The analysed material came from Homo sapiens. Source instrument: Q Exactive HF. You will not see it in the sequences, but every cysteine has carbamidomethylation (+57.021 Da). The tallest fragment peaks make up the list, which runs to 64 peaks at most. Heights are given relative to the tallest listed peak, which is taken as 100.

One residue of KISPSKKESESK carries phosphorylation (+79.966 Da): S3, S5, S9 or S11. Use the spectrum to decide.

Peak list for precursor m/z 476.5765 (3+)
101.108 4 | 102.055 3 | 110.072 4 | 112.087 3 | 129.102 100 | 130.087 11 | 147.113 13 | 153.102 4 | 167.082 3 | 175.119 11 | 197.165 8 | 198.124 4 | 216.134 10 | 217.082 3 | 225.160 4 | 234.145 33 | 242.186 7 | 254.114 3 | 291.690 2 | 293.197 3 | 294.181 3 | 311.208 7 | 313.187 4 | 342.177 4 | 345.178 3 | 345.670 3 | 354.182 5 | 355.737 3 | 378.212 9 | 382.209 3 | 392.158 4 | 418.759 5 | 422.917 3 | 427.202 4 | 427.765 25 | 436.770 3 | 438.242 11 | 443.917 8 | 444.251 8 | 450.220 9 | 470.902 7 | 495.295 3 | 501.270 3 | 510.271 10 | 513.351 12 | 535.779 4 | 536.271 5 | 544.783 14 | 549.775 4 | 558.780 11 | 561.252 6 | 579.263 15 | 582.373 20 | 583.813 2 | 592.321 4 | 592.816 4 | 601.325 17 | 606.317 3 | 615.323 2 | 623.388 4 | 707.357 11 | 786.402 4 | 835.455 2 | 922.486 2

Putting the modification on S3 matches y9++ at 510.271 and y8 at 922.486; putting it on S5 does not. Placement on S3 fits y9++ at 510.271, y5 at 579.263 and y6 at 707.357; placement on S9 does not. Supporting ion data: y2 at 234.145, y5 at 579.263 and y6 at 707.357. Fit: S3, not S11. Localized to S3: KIS[+79.9663]PSKKESESK.

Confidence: confident, 99%
Fragment matches: 101.108 [a1] | 102.055 [E immonium] | 129.102 [y1-H2O] | 130.087 [y1-NH3] | 147.113 [y1] | 216.134 [y2-H2O] | 217.082 [int. ES] | 225.160 [b2-NH3] | 234.145 [y2] | 242.186 [b2] | 311.208 [b3-H3PO4] | 313.187 [int. PSK] | 345.178 [y3-H2O] | 345.670 [y6-NH3++] | 354.182 [y6++] | 392.158 [b3-NH3] | 443.917 [precursor-H3PO4+++] | 444.251 [precursor-H3PO4+++ M+1] | 450.220 [y4] | 470.902 [precursor-NH3+++] | 495.295 [b5-H3PO4] | 501.270 [y9-H2O++] | 510.271 [y9++] | 544.783 [y10-H3PO4++] | 561.252 [y5-H2O] | 579.263 [y5] | 592.321 [b11-H3PO4++] | 592.816 [b11-H3PO4++ M+1] | 601.325 [y11-H3PO4++] | 623.388 [b6-H3PO4] | 707.357 [y6] | 835.455 [y7] | 922.486 [y8]